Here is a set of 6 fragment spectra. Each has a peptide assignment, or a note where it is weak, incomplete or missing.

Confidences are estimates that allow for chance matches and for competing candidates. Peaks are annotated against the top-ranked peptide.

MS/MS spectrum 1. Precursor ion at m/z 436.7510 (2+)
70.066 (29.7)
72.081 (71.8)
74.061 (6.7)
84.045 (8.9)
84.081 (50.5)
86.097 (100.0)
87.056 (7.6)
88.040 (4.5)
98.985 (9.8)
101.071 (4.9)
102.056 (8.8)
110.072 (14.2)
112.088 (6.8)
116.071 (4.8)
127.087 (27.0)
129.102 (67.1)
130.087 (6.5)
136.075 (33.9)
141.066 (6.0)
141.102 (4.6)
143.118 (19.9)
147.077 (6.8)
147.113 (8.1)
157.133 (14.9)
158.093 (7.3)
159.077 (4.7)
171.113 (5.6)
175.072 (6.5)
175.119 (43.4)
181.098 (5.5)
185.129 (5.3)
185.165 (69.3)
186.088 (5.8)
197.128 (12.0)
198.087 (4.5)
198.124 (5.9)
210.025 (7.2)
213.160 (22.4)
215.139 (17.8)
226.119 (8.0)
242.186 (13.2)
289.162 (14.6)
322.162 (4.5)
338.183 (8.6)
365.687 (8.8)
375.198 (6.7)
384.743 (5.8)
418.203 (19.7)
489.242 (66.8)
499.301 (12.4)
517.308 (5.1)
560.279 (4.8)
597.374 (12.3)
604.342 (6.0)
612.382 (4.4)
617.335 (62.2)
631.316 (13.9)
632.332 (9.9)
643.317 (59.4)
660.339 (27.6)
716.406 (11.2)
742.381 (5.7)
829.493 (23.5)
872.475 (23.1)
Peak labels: {"72.081": "imm. V", "84.045": "imm. E-H2O", "86.097": "imm. L/I", "102.056": "imm. E", "112.088": "imm. R-NH3", "158.093": "y1-NH3", "175.119": "y1", "185.165": "a2", "213.160": "b2", "289.162": "y3", "322.162": "y6-NH3(2+)", "418.203": "y4", "489.242": "y5", "643.317": "y6-NH3", "660.339": "y6", "742.381": "y7-NH3"}
Suggested sequence: LVK[Carbamyl]AEGGR
Confidence: 0.90
Not ruled out: none
Bond coverage: 5 of 7
Protein match: Beta-ketoacyl-[acyl-carrier-protein] synthase FabY (fabY, Q9HU15)
Taxon: Pseudomonas aeruginosa
Order not shown by the fragments: L1-V2

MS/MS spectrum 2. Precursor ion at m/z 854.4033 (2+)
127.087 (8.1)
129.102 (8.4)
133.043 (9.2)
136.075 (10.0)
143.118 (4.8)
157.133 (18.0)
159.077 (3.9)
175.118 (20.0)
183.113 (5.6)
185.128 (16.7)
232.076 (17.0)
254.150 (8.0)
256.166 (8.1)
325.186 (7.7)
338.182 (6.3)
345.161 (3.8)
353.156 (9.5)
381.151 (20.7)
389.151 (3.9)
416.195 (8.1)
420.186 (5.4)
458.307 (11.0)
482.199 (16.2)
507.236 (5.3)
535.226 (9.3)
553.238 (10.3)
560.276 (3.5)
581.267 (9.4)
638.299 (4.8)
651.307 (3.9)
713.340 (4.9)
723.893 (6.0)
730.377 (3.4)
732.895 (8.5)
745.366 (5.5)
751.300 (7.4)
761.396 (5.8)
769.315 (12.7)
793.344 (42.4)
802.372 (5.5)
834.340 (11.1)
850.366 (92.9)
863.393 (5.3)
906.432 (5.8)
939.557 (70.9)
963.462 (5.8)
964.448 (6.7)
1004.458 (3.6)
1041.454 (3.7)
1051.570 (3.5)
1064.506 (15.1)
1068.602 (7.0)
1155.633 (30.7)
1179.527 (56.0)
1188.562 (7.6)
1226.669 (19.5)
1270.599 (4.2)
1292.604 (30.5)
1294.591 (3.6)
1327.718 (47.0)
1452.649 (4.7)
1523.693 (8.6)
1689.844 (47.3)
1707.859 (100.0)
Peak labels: {"133.043": "imm. C(cam)", "136.075": "imm. Y", "157.133": "a2", "175.118": "y1", "185.128": "b2", "256.166": "b3", "338.182": "y2", "345.161": "internal IAC[Carbamidomethyl]", "389.151": "internal C[Carbamidomethyl]LD", "416.195": "b4", "581.267": "y4", "638.299": "y10-NH3(2+)", "745.366": "b7", "850.366": "y6", "963.462": "y7", "1064.506": "y8", "1179.527": "y9", "1292.604": "y10", "1452.649": "y11", "1523.693": "y12"}
Suggested sequence: AIAC[Carbamidomethyl]LDTLPD[Carbamidomethyl]NEYR
Confidence: 0.50
Not ruled out: AIAC[Carbamidomethyl]LDTLPDNE[Carbamidomethyl]YR (prob. 0.10)

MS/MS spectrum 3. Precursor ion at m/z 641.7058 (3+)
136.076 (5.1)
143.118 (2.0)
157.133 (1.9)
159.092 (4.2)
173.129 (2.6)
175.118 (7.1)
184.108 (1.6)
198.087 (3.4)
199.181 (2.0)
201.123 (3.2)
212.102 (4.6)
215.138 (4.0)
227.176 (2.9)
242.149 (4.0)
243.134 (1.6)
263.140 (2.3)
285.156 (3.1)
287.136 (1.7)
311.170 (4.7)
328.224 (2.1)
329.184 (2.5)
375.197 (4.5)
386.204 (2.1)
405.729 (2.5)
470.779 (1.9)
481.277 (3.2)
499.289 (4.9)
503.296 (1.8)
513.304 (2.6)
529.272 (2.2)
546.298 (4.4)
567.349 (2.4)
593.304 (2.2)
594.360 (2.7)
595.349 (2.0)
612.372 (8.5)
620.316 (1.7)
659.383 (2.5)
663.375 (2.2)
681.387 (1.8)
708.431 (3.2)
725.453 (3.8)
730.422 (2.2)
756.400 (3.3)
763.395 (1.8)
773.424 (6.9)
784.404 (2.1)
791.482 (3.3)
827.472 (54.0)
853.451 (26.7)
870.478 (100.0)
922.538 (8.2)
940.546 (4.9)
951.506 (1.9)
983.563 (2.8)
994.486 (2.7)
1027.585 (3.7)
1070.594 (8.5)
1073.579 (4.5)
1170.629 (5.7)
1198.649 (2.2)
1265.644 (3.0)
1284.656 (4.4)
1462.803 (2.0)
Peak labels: {"173.129": "internal SL-CO", "175.118": "y1", "184.108": "internal PN-CO", "199.181": "internal LL-CO", "201.123": "internal SL", "212.102": "internal PN", "215.138": "internal TL", "227.176": "internal LL", "242.149": "internal LQ", "285.156": "b3", "287.136": "y2-NH3", "311.170": "internal LQS-H2O", "328.224": "internal TLL", "329.184": "internal LQS", "375.197": "y3", "386.204": "b4", "481.277": "b5-H2O", "499.289": "b5", "529.272": "y4-NH3", "546.298": "y4", "594.360": "b6-H2O", "595.349": "b6-NH3", "612.372": "b6", "659.383": "y5", "708.431": "b7-NH3", "725.453": "b7", "756.400": "y6-NH3", "773.424": "y6", "853.451": "y7-NH3", "870.478": "y7", "922.538": "b9-H2O", "940.546": "b9", "983.563": "y8", "1070.594": "y9", "1198.649": "y10"}
Suggested sequence: VGQTLLLQSLPNLK[Carbamyl]AER
Confidence: 0.90
Not ruled out: none
Bond coverage: 13 of 16
Protein match: Cytosol aminopeptidase (pepA, O68822)
Taxon: Pseudomonas aeruginosa
Order not shown by the fragments: V1-Q3, A15-E16

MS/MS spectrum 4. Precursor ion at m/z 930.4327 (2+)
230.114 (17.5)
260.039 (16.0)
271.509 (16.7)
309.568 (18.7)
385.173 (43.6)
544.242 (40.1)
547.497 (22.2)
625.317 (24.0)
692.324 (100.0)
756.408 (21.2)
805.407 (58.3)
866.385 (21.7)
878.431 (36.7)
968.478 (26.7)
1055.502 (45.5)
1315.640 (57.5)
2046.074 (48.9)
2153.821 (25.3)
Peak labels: {"544.242": "b4", "692.324": "y6", "805.407": "y7", "968.478": "y8", "1055.502": "y9", "1315.640": "y11"}
Suggested sequence: IDEWLM[Oxidation]SYLPEFDGK selected as M+1
Confidence: 0.90
Not ruled out: none
Bond coverage: 5 of 14
Protein match: Chaperone protein HtpG (htpG, Q9I3C5)
Taxon: Pseudomonas aeruginosa
Order not shown by the fragments: I1-W4, L5-M6, P10-K15

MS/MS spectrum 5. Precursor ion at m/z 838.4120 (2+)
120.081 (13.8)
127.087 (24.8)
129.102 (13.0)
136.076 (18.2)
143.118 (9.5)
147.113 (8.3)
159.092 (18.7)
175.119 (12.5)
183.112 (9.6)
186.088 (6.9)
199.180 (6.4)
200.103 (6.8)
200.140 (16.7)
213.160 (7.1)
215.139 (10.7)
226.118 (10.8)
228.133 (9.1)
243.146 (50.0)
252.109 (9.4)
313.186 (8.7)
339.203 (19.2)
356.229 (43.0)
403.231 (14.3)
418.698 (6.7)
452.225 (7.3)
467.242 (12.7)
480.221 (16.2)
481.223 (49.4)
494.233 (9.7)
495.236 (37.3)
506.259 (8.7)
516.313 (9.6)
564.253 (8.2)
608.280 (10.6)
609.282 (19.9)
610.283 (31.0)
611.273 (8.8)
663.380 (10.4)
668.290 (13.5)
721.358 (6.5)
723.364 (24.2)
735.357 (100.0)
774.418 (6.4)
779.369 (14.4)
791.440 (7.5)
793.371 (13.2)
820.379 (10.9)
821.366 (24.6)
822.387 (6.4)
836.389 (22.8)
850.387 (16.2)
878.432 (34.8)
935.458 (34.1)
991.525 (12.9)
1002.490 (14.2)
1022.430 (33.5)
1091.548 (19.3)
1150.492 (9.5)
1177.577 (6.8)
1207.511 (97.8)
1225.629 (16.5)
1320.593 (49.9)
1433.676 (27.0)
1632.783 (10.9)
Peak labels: {"136.076": "imm. Y", "159.092": "imm. W", "175.119": "y1", "186.088": "internal GQ", "226.118": "b2-NH3", "243.146": "b2", "339.203": "b3-NH3", "356.229": "b3", "452.225": "y4", "735.357": "y6", "850.387": "y7", "1022.430": "y9", "1150.492": "y10", "1207.511": "y11", "1320.593": "y12", "1433.676": "y13"}
Suggested sequence: AK[Carbamyl]LIGQGDDPWGGYR
Confidence: 0.65
Not ruled out: [Carbamyl]-AKLIGQGDDPWGGYR (prob. 0.25)
Protein match: UPF0312 protein PA0423 (PA0423, Q9I690)
Taxon: Pseudomonas aeruginosa

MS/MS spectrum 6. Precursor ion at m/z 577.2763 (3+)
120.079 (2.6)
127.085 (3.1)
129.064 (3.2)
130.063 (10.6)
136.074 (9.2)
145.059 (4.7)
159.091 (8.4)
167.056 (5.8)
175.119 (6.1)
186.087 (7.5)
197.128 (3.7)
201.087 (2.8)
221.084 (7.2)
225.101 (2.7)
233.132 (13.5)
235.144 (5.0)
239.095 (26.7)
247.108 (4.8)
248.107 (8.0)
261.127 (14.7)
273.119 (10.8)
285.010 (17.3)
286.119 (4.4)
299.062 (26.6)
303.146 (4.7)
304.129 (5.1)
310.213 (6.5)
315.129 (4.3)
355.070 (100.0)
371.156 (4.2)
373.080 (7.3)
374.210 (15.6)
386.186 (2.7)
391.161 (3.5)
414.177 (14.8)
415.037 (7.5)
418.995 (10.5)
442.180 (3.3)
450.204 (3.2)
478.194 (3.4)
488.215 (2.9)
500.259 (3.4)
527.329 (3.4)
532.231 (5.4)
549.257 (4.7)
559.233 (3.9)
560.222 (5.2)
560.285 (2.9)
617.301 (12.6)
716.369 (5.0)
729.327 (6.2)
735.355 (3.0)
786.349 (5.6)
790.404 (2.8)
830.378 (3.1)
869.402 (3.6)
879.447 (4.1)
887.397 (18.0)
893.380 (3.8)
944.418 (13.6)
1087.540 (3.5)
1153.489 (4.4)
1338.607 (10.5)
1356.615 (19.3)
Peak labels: {"175.119": "y1", "197.128": "b2-CH4SO", "233.132": "a2", "261.127": "b2", "273.119": "internal GTGG", "310.213": "b3-CH4SO", "374.210": "b3", "500.259": "y4", "729.327": "y6", "735.355": "y14(2+)", "786.349": "y7", "887.397": "y8", "944.418": "y9", "1338.607": "y13-H2O", "1356.615": "y13"}
Suggested sequence: M[Oxidation]LLPDTVGTGGD[Carbamidomethyl]SHTR
Confidence: 0.65
Not ruled out: M[Oxidation]LLPDTVGTGGDSH[Carbamidomethyl]TR (prob. 0.05)

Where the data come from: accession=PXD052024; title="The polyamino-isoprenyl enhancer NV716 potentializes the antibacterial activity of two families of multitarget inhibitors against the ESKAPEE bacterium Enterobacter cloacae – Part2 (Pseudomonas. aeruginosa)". The sample was prepared from Pseudomonas aeruginosa BWHPSA046. Proteins were subjected to digestion with trypsin. Acquisition was done on Q Exactive Plus. The software merged each recognised isotope cluster into one peak at charge 1.